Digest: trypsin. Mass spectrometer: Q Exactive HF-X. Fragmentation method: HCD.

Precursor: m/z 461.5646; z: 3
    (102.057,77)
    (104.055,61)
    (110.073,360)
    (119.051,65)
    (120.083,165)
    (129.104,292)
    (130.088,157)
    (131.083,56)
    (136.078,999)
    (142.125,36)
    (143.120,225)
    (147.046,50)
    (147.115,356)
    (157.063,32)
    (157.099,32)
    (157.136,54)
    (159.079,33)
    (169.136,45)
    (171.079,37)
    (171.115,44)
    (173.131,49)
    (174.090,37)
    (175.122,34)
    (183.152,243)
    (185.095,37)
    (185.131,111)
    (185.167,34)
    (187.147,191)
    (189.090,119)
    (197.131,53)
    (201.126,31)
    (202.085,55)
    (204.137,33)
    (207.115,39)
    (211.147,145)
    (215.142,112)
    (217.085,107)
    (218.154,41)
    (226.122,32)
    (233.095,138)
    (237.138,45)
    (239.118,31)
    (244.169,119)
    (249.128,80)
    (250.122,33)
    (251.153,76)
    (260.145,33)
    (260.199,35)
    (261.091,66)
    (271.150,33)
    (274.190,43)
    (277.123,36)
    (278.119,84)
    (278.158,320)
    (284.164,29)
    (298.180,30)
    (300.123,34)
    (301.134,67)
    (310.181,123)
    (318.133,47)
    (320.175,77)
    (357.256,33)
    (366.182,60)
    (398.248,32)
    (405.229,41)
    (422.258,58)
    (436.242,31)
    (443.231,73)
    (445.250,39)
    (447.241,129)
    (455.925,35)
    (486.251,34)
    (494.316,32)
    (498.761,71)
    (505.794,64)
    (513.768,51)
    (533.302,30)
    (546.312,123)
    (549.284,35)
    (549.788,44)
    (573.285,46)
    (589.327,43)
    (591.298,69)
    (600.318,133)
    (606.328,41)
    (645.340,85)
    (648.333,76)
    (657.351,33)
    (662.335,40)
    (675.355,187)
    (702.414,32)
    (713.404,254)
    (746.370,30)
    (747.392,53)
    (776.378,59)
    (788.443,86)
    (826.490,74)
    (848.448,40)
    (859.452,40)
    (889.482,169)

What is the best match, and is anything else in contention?
YNSETLEVHYK
Certainty: 99%
Also possible: none

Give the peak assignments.
147.115 [y1 +K], 310.181 [y2 +Y], 447.241 [y3 +H], 546.312 [y4 +V], 675.355 [y5 +E], 788.443 [y6 +L], 889.482 [y7 +T], 445.250 [y7^2+], 278.119 [b2 +YN], 129.104 [y1-H2O], 130.088 [y1-NH3], 657.351 [y5-H2O], 436.242 [y7-H2O^2+], 261.091 [b2-NH3], 250.122 [a2], 300.123 [int. SET-H2O], 318.133 [int. SET], 366.182 [int. EVH], 102.057 [imm(E)], 110.073 [imm(H)], 136.078 [imm(Y)]

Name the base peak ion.
The peak at m/z 136.078 is assigned to imm(Y), which represents the immonium ion of tyrosine.